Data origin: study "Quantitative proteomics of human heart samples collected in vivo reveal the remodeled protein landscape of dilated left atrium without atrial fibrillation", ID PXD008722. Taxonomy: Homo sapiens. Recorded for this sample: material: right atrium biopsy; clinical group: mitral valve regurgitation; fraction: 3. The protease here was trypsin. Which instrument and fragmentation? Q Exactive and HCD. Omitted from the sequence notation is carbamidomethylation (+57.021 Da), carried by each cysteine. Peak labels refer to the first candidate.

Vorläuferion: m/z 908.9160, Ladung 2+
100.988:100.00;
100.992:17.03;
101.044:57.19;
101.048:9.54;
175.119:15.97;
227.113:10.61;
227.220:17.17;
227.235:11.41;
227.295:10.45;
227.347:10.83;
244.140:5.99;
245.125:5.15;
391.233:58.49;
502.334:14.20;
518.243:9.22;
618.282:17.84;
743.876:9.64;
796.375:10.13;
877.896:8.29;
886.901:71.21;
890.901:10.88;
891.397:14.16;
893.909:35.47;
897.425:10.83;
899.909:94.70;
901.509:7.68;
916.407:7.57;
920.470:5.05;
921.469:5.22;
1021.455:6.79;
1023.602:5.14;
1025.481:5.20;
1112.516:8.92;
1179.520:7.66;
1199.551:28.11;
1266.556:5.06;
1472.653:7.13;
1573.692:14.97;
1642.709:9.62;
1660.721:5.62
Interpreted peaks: 175.119 = y1 +R, 796.375 = y8, 897.425 = y9 +T, 1025.481 = y10 +Q, 1112.516 = y11 +S, 1199.551 = y12 +S, 1472.653 = y15 +GSE, 1573.692 = y16 +T, 244.140 = b2 +SR, 618.282 = b6, 1021.455 = b10, 1179.520 = b12 +GT, 1266.556 = b13 +S, 1642.709 = b17, 245.125 = y2-NH3, 227.113 = b2-NH3, 899.909 = prec-H2O++
Likeliest peptide: SRTGSESSQTGTSTTSSR
Posterior probability: 99%
Modifications: none; Theoretical neutral mass: 1815.8195 Da; Matched intensity: 35%; Protein's organism: Homo sapiens